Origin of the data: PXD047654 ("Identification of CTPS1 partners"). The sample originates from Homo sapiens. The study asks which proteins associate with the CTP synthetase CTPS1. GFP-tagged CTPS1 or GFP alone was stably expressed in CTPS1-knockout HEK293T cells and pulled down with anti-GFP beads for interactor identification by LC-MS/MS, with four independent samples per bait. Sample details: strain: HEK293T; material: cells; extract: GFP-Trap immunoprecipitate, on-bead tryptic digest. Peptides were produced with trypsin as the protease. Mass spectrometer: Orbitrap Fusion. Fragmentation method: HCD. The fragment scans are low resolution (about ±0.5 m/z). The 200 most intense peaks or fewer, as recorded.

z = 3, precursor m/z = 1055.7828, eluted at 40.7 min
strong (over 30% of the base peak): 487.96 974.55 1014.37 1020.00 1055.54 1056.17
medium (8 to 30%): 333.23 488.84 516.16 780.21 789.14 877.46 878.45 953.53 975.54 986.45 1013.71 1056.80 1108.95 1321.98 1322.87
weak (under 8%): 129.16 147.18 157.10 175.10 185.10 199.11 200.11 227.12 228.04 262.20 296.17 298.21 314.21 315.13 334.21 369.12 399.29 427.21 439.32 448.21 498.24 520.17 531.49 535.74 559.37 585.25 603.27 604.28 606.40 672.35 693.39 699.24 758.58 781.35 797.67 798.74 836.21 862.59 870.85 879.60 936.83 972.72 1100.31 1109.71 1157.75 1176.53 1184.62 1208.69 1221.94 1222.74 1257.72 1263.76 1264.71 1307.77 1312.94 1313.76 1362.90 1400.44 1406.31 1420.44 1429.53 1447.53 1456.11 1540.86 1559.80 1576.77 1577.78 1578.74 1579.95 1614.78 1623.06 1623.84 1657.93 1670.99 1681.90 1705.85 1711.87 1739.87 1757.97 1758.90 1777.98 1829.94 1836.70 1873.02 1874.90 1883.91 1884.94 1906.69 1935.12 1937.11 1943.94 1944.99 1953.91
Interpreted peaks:
175.10,y1
262.20,y2
333.23,y3
448.21,y4
606.40,y6
693.39,y7
877.46,y9
439.32,y9(2+)
974.55,y10
487.96,y10(2+)
531.49,y11(2+)
1176.53,y12
1263.76,y13
1576.77,y16
789.14,y16(2+)
1705.85,y17
953.53,y19(2+)
157.10,y1-H2O
986.45,b21-H2O(2+)
1184.62,b25-H2O(2+)
780.21,y8 or y16-H2O(2+)
878.45,y9 iso1
975.54,y10 iso1
1264.71,y13 iso1
1577.78,y16 iso1
Rank 1: PGSTAQYDAGAGSPEAEPTDSDSPPSSSADASR (0.98)
Modifications: none | Molecular formula: C127H193N37O58 | Backbone bonds with an ion: 14 of 32 | Source protein: Cyclin-G-associated kinase (GAK, O14976) | Order not shown by the fragments: P1-P14, E15-A16, P18-D20, P25-S26, S28-A29